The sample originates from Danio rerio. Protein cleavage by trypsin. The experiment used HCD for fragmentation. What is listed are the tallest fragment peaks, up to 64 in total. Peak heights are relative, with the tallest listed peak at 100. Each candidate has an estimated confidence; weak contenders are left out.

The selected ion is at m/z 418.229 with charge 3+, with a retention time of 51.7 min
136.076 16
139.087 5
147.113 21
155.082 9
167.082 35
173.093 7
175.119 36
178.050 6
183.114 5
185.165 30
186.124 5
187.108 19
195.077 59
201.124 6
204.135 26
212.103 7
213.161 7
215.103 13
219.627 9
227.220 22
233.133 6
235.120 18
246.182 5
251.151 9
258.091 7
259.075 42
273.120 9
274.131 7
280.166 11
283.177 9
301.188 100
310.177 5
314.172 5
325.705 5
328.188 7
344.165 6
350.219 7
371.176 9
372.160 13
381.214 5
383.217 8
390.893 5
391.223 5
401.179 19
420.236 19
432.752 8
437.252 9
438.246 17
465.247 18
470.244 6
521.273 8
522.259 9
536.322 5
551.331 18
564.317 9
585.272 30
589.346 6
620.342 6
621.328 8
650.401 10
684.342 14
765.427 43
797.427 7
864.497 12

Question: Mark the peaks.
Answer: 147.113 y1, 204.135 y2, 301.188 y3, 438.246 y4, 219.627 y4^2+, 551.331 y5, 650.401 y6, 325.705 y6^2+, 765.427 y7, 383.217 y7^2+, 864.497 y8, 432.752 y8^2+, 186.124 y2-H2O, 187.108 y2-NH3, 283.177 y3-H2O, 420.236 y4-H2O, 212.103 b2-CH4SO, 258.091 b2-H2O, 259.075 b2-NH3, 371.176 b3-H2O, 372.160 b3-NH3, 470.244 b4-H2O, 585.272 b5-H2O, 684.342 b6-H2O, 797.427 b7-H2O, 155.082 int PG, 185.165 int IV-CO, 213.161 int IV, 215.103 int VD, 235.120 int HP, 251.151 int LH, 314.172 int VDV, 328.188 int IVD, 350.219 int VLH, 465.247 int DVLH

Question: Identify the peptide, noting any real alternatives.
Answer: QM(+15.99)IVDVLHPGK, 99%

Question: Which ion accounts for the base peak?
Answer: You are looking at y3 at m/z 301.188, which corresponds to the last 3 residues (PGK), charge 1+.

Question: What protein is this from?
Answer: 40S ribosomal protein S24 (rps24, B7ZD34), residues 22 to 32.